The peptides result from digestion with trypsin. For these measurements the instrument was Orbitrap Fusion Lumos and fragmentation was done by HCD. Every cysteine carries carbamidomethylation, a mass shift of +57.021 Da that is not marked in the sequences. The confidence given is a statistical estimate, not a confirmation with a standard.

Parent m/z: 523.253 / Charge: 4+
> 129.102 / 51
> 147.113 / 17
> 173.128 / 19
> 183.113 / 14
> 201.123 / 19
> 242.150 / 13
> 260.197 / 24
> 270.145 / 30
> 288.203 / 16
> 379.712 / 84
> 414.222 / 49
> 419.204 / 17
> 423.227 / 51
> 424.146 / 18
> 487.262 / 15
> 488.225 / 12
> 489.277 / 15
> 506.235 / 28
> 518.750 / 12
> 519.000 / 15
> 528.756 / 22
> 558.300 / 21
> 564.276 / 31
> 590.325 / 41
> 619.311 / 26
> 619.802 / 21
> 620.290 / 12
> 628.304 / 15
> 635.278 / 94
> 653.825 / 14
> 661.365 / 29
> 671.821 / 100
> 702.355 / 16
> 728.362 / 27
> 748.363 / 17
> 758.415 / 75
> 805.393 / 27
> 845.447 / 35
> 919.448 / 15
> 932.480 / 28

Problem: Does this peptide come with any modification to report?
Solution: No.

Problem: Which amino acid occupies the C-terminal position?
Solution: Lysine, i.e. K.

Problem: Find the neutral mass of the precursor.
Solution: First m/z − 1.00728, then × 4: 2088.983 Da.

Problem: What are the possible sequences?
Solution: RFDSELSQAHEETQREK [confident, 99%]

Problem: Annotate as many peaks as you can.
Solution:
- y(1), 147.113
- y(5), 661.365
- y(7), 919.448
- y(8)^2, 528.756
- y(9)^2, 564.276
- y(10)^2, 628.304
- y(11)^2, 671.821
- y(12)^2, 728.362
- b(3), 419.204
- b(4), 506.235
- b(5), 635.278
- b(6), 748.363
- y(1)-H2O, 129.102
- b(4)-H2O, 488.225
- parent-H2O^4, 518.750
- parent-NH3^4, 519.000
Another precursor seems to contribute: LSSPATLNSR (2+), giving b(2) 201.123, y(4) 489.277, y(5) 590.325, y(7) 758.415, y(8) 845.447, y(9) 932.480